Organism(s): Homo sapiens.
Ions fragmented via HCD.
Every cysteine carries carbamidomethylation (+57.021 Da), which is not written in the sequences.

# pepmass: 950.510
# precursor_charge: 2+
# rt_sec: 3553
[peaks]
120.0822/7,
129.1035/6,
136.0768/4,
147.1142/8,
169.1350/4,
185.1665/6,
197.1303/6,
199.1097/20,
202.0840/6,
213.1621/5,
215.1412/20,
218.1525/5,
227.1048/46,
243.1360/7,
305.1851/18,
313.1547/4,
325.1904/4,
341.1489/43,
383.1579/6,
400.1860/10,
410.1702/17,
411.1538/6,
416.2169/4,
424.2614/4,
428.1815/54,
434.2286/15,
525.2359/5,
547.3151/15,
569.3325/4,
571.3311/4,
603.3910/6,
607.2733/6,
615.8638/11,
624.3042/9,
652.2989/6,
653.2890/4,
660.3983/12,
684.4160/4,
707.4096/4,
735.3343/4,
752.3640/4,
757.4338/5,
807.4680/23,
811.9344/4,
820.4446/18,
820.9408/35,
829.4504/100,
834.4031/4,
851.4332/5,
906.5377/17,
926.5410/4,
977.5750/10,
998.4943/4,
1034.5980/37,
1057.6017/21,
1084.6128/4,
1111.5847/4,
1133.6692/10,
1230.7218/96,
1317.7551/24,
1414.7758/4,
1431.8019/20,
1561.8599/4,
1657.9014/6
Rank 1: EIPENSPVGAVFLLESAK
How sure: 0.99
Modified residues: none
Calculated mass: 1898.9989 Da
Matched intensity: 83%
Order taken from the database: E1-I2, P3-E4
Annotated peaks:
y16 2+ 829.45
y12 1230.72
PENS internal 428.18
PE internal 227.10
PEN internal 341.15
y10 1034.60
y16-NH3 2+ 820.94
y13 1317.76
y7 807.47
PE-CO internal 199.11
a2 215.14
y14 1431.80
y16-H2O 2+ 820.44
y3 305.19
y8 906.54
y4 434.23
y5 547.32
y6 660.40
y12 2+ 615.86
y9 977.58
y11 1133.67
PENSPV internal 624.30
y1 147.11
b2 243.14
immonium F 120.08
y1-H2O 129.10
NS internal 202.08
PV internal 197.13
y16 1657.90
b6-H2O 652.30
y2 218.15
PENSP internal 525.24
b6-NH3 653.29
PVGA internal 325.19
y4-H2O 416.22
PVGAVF internal 571.33
y14-NH3 1414.78
PVGAV internal 424.26
PV-CO internal 169.14